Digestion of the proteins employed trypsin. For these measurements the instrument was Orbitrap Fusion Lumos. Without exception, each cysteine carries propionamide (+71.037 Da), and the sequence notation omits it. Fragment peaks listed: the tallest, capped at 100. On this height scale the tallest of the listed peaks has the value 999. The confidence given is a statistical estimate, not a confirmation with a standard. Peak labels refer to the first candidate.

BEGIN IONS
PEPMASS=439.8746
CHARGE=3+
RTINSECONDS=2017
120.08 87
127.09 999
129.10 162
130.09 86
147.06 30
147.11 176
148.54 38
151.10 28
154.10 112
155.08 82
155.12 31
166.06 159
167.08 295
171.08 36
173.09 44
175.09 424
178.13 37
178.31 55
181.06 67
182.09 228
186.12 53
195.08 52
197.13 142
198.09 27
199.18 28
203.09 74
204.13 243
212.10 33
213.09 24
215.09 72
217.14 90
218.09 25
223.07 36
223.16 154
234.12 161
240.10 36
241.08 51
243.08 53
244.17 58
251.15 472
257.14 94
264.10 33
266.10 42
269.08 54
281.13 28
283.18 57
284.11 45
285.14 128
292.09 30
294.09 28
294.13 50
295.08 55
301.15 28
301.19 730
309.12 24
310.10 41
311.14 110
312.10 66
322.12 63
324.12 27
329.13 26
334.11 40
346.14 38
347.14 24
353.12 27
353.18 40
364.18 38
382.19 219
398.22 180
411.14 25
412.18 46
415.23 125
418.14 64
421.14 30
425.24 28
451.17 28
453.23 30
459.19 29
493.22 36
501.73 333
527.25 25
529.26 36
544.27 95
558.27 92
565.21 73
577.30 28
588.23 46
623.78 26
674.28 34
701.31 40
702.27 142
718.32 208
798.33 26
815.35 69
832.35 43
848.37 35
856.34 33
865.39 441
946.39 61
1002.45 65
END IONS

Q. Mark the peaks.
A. 147.11 -> y1 +K; 204.13 -> y2 +G; 301.19 -> y3 +P; 151.10 -> y3^2; 415.23 -> y4 +N; 544.27 -> y5 +E; 718.32 -> y6 +C; 865.39 -> y7 +F; 1002.45 -> y8 +H; 501.73 -> y8^2; 558.27 -> y9^2 +L; 203.09 -> b2 +AM; 453.23 -> b4 +LH; 129.10 -> y1-18; 130.09 -> y1-17; 186.12 -> y2-18; 283.18 -> y3-18; 527.25 -> y5-17; 175.09 -> a2; 425.24 -> a4; 382.19 -> int(MLH); 398.22 -> int(LHF); 418.14 -> int(CEN); 451.17 -> int(FCE); 459.19 -> int(HFC); 529.26 -> int(MLHF); 565.21 -> int(FCEN); 588.23 -> int(HFCE); 120.08 -> imm F

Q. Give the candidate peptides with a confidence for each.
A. AMLHFCENPGK
Chance of being right: 99%

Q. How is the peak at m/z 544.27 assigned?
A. At m/z 544.27: y5, corresponding to the last 5 residues (ENPGK), charge 1+.